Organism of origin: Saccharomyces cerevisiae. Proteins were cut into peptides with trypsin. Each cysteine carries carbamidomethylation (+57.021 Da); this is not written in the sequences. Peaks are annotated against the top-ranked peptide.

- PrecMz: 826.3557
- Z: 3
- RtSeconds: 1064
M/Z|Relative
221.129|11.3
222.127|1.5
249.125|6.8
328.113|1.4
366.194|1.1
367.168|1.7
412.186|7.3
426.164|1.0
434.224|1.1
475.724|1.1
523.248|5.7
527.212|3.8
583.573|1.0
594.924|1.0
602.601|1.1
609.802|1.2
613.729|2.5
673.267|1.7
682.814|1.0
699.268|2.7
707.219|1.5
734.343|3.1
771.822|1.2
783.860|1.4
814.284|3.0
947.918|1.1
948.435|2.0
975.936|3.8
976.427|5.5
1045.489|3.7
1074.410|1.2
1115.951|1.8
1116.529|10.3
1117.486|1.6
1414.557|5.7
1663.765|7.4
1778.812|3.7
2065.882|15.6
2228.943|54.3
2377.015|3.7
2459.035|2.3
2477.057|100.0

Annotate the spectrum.
434.224 is y4 | 734.343 is y6 | 948.435 is y8 | 1045.489 is y9 | 523.248 is y9 2+ | 1116.529 is y10 | 783.860 is y13 2+ | 1663.765 is y14 | 1778.812 is y15 | 975.936 is y17 2+ | 2065.882 is y18 | 2228.943 is y19 | 249.125 is b2 | 412.186 is b3 | 527.212 is b4 | 699.268 is b6 | 814.284 is b7 | 1074.410 is b9 | 1414.557 is b12-H2O | 221.129 is a2 | 2477.057 is p | 328.113 is int. DDP | 426.164 is int. FYD

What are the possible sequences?
1. TFYDGDDPYWTAPDVHYDATK, probability 99%

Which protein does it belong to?
Beta-glucan synthesis-associated protein KRE6 (KRE6, P32486), residues 340 to 360.

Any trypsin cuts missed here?
None.

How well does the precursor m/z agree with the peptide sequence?
We calculate m/z 826.3571, so the error is -1.7 ppm.

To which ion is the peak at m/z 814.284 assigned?
The ion observed at m/z 814.284 is b7. It represents the first 7 residues (TFYDGDD), charge 1+.